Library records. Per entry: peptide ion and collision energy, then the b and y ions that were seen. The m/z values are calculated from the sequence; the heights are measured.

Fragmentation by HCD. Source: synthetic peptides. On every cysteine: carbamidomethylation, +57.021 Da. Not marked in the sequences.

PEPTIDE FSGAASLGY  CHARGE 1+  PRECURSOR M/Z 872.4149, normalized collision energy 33
1. (182.081 : 20) (y1)
2. (235.108 : 45) (b2)
3. (239.103 : 79) (y2)
4. (292.129 : 83) (b3)
5. (352.187 : 22) (y3)
6. (363.166 : 100) (b4)
7. (434.203 : 59) (b5)
8. (439.219 : 21) (y4)
9. (521.235 : 44) (b6)
10. (634.320 : 22) (b7)
11. (691.341 : 16) (b8)

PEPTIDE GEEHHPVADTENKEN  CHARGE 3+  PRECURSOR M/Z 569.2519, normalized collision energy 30
1. (133.061 : 18) (y1)
2. (187.071 : 30) (b2)
3. (262.103 : 6) (y2)
4. (295.620 : 5) (b5++)
5. (317.146 : 4) (y5++)
6. (344.146 : 15) (b6++)
7. (367.669 : 6) (y6++)
8. (390.198 : 18) (y3)
9. (393.680 : 100) (b7++)
10. (425.183 : 9) (y7++)
11. (429.199 : 48) (b8++)
12. (453.173 : 16) (b4)
13. (460.701 : 4) (y8++)
14. (486.712 : 51) (b9++)
15. (504.241 : 30) (y4)
16. (537.236 : 18) (b10++)
17. (558.762 : 25) (y10++)
18. (590.232 : 83) (b5)
19. (601.757 : 18) (b11++)
20. (627.291 : 11) (y11++)
21. (633.284 : 22) (y5)
22. (658.779 : 16) (b12++)
23. (687.284 : 14) (b6)
24. (695.821 : 10) (y12++)
25. (722.826 : 4) (b13++)
26. (734.332 : 27) (y6)
27. (760.342 : 21) (y13++)
28. (786.353 : 19) (b7)
29. (787.348 : 15) (b14++)
30. (849.358 : 29) (y7)
31. (857.390 : 10) (b8)
32. (920.396 : 54) (y8)
33. (972.417 : 10) (b9)
34. (1019.464 : 4) (y9)
35. (1116.517 : 11) (y10)
36. (1202.507 : 5) (b11)

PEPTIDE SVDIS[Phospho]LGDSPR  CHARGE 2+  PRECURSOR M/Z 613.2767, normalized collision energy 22
1. (187.108 : 67) (b2)
2. (272.172 : 17) (y2)
3. (302.135 : 84) (b3)
4. (359.204 : 26) (y3)
5. (415.219 : 19) (b4)
6. (462.713 : 10) (y8++)
7. (474.231 : 13) (y4)
8. (520.226 : 38) (y9++)
9. (531.252 : 85) (y5)
10. (569.761 : 7) (y10++)
11. (644.336 : 28) (y6)
12. (811.335 : 100) (y7)
13. (924.419 : 22) (y8)
14. (1039.446 : 97) (y9)

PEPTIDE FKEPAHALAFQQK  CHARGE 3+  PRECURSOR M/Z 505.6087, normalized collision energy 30
1. (147.113 : 42) (y1)
2. (275.171 : 20) (y2)
3. (276.171 : 41) (b2)
4. (355.685 : 53) (b6++)
5. (391.203 : 27) (b7++)
6. (403.230 : 22) (y3)
7. (405.213 : 39) (b3)
8. (447.745 : 6) (b8++)
9. (471.761 : 53) (y8++)
10. (483.264 : 25) (b9++)
11. (507.280 : 16) (y9++)
12. (550.298 : 34) (y4)
13. (555.806 : 77) (y10++)
14. (556.798 : 31) (b10++)
15. (573.303 : 28) (b5)
16. (620.328 : 56) (y11++)
17. (620.827 : 38) (b11++)
18. (621.336 : 100) (y5)
19. (684.375 : 45) (y12++)
20. (734.420 : 67) (y6)
21. (805.457 : 66) (y7)
22. (942.516 : 8) (y8)
23. (965.520 : 14) (b9)
24. (1013.553 : 6) (y9)
25. (1110.605 : 5) (y10)

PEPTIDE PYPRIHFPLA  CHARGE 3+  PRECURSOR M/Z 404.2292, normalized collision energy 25
1. (203.139 : 2) (y2)
2. (261.123 : 5) (b2)
3. (300.192 : 3) (y3)
4. (382.714 : 28) (b6++)
5. (456.248 : 100) (b7++)
6. (475.782 : 3) (y8++)
7. (504.774 : 20) (b8++)
8. (557.314 : 1) (y9++)
9. (561.316 : 5) (b9++)
10. (764.420 : 9) (b6)
11. (911.489 : 5) (b7)

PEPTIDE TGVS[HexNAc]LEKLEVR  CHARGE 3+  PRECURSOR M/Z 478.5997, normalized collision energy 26
1. (159.076 : 31) (b2)
2. (175.119 : 19) (y1)
3. (258.145 : 29) (b3)
4. (274.187 : 100) (y2)
5. (322.708 : 2) (y5++)
6. (387.229 : 2) (y6++)
7. (403.230 : 19) (y3)
8. (443.771 : 11) (y7++)
9. (516.314 : 36) (y4)
10. (588.827 : 7) (y8++)
11. (638.361 : 9) (y9++)
12. (644.409 : 50) (y5)
13. (666.872 : 9) (y10++)
14. (773.452 : 58) (y6)
15. (886.536 : 27) (y7)

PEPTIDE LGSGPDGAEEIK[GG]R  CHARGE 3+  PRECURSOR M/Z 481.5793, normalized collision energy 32
1. (171.113 : 40) (b2)
2. (175.119 : 39) (y1)
3. (258.145 : 6) (b3)
4. (265.674 : 5) (y3++)
5. (315.166 : 6) (b4)
6. (394.717 : 2) (y5++)
7. (412.219 : 4) (b5)
8. (417.257 : 70) (y2)
9. (430.235 : 3) (y6++)
10. (458.746 : 4) (y7++)
11. (516.259 : 3) (y8++)
12. (530.341 : 80) (y3)
13. (564.786 : 81) (y9++)
14. (584.267 : 21) (b7)
15. (593.297 : 43) (y10++)
16. (636.813 : 13) (y11++)
17. (655.305 : 6) (b8)
18. (659.383 : 100) (y4)
19. (665.323 : 14) (y12++)
20. (784.347 : 3) (b9)
21. (788.426 : 96) (y5)
22. (859.463 : 29) (y6)
23. (913.390 : 3) (b10)
24. (916.485 : 54) (y7)
25. (1031.512 : 29) (y8)
26. (1128.564 : 5) (y9)
27. (1185.586 : 1) (y10)

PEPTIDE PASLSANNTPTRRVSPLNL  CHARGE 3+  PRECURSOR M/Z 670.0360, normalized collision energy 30
1. (132.102 : 2) (y1)
2. (169.097 : 30) (b2)
3. (246.145 : 2) (y2)
4. (256.129 : 19) (b3)
5. (369.213 : 2) (b4)
6. (684.391 : 2) (y12++)
7. (741.413 : 5) (y13++)
8. (776.931 : 12) (y14++)
9. (820.447 : 51) (y15++)
10. (876.989 : 20) (y16++)
11. (881.982 : 2) (b17++)
12. (920.505 : 100) (y17++)
13. (939.003 : 2) (b18++)
14. (956.024 : 63) (y18++)

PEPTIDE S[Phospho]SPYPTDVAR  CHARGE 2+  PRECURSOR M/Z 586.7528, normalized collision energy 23
1. (175.119 : 4) (y1)
2. (246.156 : 2) (y2)
3. (255.038 : 2) (b2)
4. (329.680 : 5) (y6++)
5. (345.224 : 4) (y3)
6. (352.090 : 2) (b3)
7. (411.211 : 2) (y7++)
8. (459.738 : 100) (y8++)
9. (503.254 : 6) (y9++)
10. (515.154 : 3) (b4)
11. (561.299 : 3) (y5)
12. (658.352 : 85) (y6)
13. (821.415 : 65) (y7)
14. (918.468 : 13) (y8)

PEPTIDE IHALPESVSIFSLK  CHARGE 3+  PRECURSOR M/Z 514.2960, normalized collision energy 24
1. (147.113 : 2) (y1)
2. (251.150 : 4) (b2)
3. (260.197 : 2) (y2)
4. (266.666 : 5) (b5++)
5. (304.194 : 2) (y5++)
6. (322.187 : 7) (b3)
7. (331.187 : 4) (b6++)
8. (347.229 : 6) (y3)
9. (347.710 : 5) (y6++)
10. (374.703 : 10) (b7++)
11. (397.245 : 5) (y7++)
12. (424.237 : 2) (b8++)
13. (435.271 : 29) (b4)
14. (440.761 : 1) (y8++)
15. (467.753 : 5) (b9++)
16. (494.297 : 29) (y4)
17. (532.324 : 3) (b5)
18. (553.808 : 3) (y10++)
19. (607.381 : 17) (y5)
20. (661.367 : 15) (b6)
21. (694.413 : 100) (y6)
22. (748.399 : 28) (b7)
23. (793.482 : 10) (y7)
24. (847.467 : 6) (b8)
25. (880.514 : 12) (y8)
26. (934.499 : 2) (b9)

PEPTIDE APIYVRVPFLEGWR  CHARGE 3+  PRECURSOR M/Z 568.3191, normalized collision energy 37
1. (169.097 : 25) (b2)
2. (175.119 : 14) (y1)
3. (282.181 : 3) (b3)
4. (350.711 : 1) (b6++)
5. (361.198 : 1) (y2)
6. (418.220 : 23) (y3)
7. (452.737 : 2) (y7++)
8. (547.262 : 10) (y4)
9. (580.322 : 5) (y9++)
10. (629.856 : 19) (y10++)
11. (660.346 : 8) (y5)
12. (700.414 : 2) (b6)
13. (711.388 : 100) (y11++)
14. (767.930 : 62) (y12++)
15. (807.415 : 4) (y6)
16. (816.456 : 9) (y13++)
17. (904.468 : 17) (y7)
18. (1003.536 : 6) (y8)

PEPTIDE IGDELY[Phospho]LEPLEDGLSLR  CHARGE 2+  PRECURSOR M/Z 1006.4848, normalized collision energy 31
1. (175.119 : 3) (y1)
2. (286.140 : 7) (b3)
3. (288.203 : 1) (y2)
4. (375.235 : 5) (y3)
5. (415.182 : 16) (b4)
6. (488.319 : 1) (y4)
7. (500.277 : 6) (y9++)
8. (528.266 : 6) (b5)
9. (545.341 : 17) (y5)
10. (660.367 : 8) (y6)
11. (771.296 : 12) (b6)
12. (789.410 : 6) (y7)
13. (884.380 : 4) (b7)
14. (902.494 : 3) (y8)
15. (999.547 : 100) (y9)
16. (1013.423 : 7) (b8)
17. (1128.589 : 32) (y10)
18. (1241.674 : 31) (y11)
19. (1484.703 : 15) (y12)
20. (1597.787 : 3) (y13)

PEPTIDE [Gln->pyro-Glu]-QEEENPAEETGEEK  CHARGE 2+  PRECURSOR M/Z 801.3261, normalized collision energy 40
1. (147.113 : 17) (y1)
2. (241.082 : 100) (b2)
3. (276.155 : 22) (y2)
4. (370.124 : 20) (b3)
5. (405.198 : 3) (y3)
6. (462.219 : 27) (y4)
7. (495.225 : 3) (y9++)
8. (499.167 : 5) (b4)
9. (563.267 : 35) (y5)
10. (613.210 : 3) (b5)
11. (692.310 : 19) (y6)
12. (710.263 : 3) (b6)
13. (821.352 : 18) (y7)
14. (892.389 : 16) (y8)
15. (989.442 : 40) (y9)
16. (1103.485 : 3) (y10)

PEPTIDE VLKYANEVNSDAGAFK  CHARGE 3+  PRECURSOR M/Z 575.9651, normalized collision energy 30
1. (147.113 : 24) (y1)
2. (183.113 : 7) (y3++)
3. (213.160 : 21) (b2)
4. (294.181 : 27) (y2)
5. (348.172 : 3) (y7++)
6. (365.218 : 10) (y3)
7. (405.193 : 4) (y8++)
8. (409.724 : 4) (b7++)
9. (422.240 : 22) (y4)
10. (493.277 : 42) (y5)
11. (608.304 : 34) (y6)
12. (689.398 : 13) (b6)
13. (695.336 : 69) (y7)
14. (757.368 : 31) (y14++)
15. (809.379 : 100) (y8)
16. (818.441 : 52) (b7)
17. (908.447 : 26) (y9)
18. (917.509 : 10) (b8)
19. (1037.490 : 15) (y10)